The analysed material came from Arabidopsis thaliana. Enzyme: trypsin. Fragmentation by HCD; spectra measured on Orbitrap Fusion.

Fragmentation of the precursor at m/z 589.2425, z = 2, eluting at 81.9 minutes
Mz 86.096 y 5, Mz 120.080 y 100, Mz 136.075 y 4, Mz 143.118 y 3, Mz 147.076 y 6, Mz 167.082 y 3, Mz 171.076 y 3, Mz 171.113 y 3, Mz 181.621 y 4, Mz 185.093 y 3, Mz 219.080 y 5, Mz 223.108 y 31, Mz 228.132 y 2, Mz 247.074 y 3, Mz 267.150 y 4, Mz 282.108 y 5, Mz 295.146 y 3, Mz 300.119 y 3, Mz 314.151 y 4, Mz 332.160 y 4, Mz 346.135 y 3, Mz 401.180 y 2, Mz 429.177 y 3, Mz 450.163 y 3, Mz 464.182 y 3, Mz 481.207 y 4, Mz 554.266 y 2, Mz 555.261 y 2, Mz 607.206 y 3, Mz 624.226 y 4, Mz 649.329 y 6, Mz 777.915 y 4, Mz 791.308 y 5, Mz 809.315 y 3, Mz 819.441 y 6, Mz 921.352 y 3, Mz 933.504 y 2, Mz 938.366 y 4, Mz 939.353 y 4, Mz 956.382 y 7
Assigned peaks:
* 120.080 = imm F
* 136.075 = imm Y
* 147.076 = a2
* 167.082 = int. PS-H2O
* 185.093 = int. PS
* 223.108 = y2
* 267.150 = int. FF-CO
* 282.108 = int. DPS-H2O
* 295.146 = int. FF
* 300.119 = int. DPS
* 314.151 = int. PSF-H2O
* 332.160 = int. PSF
* 346.135 = b4
* 450.163 = int. NGYD
* 554.266 = y5
* 607.206 = b6-NH3
* 624.226 = b6
* 938.366 = b9-NH3
Possible identities:
  SSNGYDPSFFG - about even, 45%